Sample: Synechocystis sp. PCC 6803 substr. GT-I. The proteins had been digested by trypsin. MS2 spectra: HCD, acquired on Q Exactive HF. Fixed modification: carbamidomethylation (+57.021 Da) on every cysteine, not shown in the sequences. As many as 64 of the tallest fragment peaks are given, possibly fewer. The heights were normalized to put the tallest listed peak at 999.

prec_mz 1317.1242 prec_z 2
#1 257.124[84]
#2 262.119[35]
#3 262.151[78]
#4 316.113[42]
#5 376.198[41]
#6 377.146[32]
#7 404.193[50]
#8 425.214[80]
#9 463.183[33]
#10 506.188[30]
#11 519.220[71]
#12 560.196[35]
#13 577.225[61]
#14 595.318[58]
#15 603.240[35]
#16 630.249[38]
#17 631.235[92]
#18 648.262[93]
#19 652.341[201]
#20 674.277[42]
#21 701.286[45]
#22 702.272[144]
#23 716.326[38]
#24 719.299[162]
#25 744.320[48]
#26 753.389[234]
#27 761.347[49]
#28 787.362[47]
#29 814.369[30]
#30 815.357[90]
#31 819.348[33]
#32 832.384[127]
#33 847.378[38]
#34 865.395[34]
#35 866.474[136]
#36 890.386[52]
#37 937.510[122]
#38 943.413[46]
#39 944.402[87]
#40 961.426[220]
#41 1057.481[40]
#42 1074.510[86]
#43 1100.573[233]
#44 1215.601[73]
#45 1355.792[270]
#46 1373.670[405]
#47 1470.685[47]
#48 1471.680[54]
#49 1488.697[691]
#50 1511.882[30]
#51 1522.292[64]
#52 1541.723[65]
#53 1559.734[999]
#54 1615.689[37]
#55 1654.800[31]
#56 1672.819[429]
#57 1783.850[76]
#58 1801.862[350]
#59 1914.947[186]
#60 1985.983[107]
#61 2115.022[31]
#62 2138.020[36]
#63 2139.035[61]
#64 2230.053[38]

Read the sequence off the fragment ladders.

From precursor m/z 1317.1242 and charge 2+, the neutral mass comes to 2632.234 Da.

y-ion ladder, read starting at the C-terminus, from H2O plus a proton (19.018):
y2 262.151: +243.133 = a gap (could be D + K, or R + S, in either order)
y3 425.214: +163.063 = Y
y5 595.318: +170.104 = a gap (could be A + V, or G + L/I, in either order)
y6 652.341: +57.023 = G
y7 753.389: +101.048 = T
y8 866.474: +113.085 = L/I
y9 937.510: +71.036 = A
y10 1100.573: +163.063 = Y
y11 1215.601: +115.028 = D
y13 1373.670: +158.069 = a gap (could be A + S, or G + T, in either order)
y14 1488.697: +115.027 = a mass that would fit D
y15 1559.734: +71.037 = A
y16 1672.819: +113.085 = L/I
y17 1801.862: +129.043 = E
y18 1914.947: +113.085 = L/I
y19 1985.983: +71.036 = A
y20 2115.022: +129.039 = E
y21 2230.053: +115.031 = D
MH+ minus the last y ion: 403.19 = a gap, not read here

Reading from the N-terminal end, the b series starts at a proton (1.007):
b ion 257.124: +256.117 = a mass that would fit Q + Q
b ion 404.193: +147.069 = F
b ion 519.220: +115.027 = D
b ion 648.262: +129.042 = E
b ion 719.299: +71.037 = A
b ion 832.384: +113.085 = L/I
b ion 961.426: +129.042 = E
b ion 1074.510: +113.084 = L/I

Together the steps give [256.117 Da]FDEALELA[115.027 Da][158.069 Da]DYALTG[170.104 Da]Y[243.133 Da], with each open stretch written as its mass. Any L could be I.

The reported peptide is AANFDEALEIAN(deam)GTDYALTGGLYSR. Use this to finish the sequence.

- AAN: calculated 256.117, observed 256.117
- N(deam): calculated 115.027, observed 115.027
- GT: calculated 158.069, observed 158.069
- GL: calculated 170.106, observed 170.104
- SR: calculated 243.133, observed 243.133
Whole peptide: calculated 2632.229 Da, measured 2632.234.

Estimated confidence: confident, 99%
Peak assignments: y(15) = 1559.734, y(14) = 1488.697, y(16) = 1672.819, y(13) = 1373.670, y(17) = 1801.862, y(7) = 753.389, y(10) = 1100.573, b(9) = 961.426, y(6) = 652.341, y(18) = 1914.947, b(7) = 719.299, b(7)-NH3 = 702.272, y(8) = 866.474, b(8) = 832.384, y(9) = 937.510, y(19) = 1985.983, b(6) = 648.262, b(6)-NH3 = 631.235, b(8)-NH3 = 815.357, b(9)-NH3 = 944.402, b(10) = 1074.510, b(3) = 257.124, y(3) = 425.214, y(2) = 262.151, y(17)-H2O = 1783.850, y(11) = 1215.601, b(5) = 519.220, y(15)-H2O = 1541.723, y(5) = 595.318, y(14)-NH3 = 1471.680, b(4) = 404.193, y(14)-H2O = 1470.685, b(9)-H2O = 943.413, b(7)-H2O = 701.286, int(DEA) = 316.113, a(4) = 376.198, b(10)-NH3 = 1057.481, y(21) = 2230.053, b(6)-H2O = 630.249, int(NF) = 262.119, int(FDEA) = 463.183, int(NFD) = 377.146, y(16)-H2O = 1654.800, y(20) = 2115.022, int(NFDE) = 506.188, b(8)-H2O = 814.369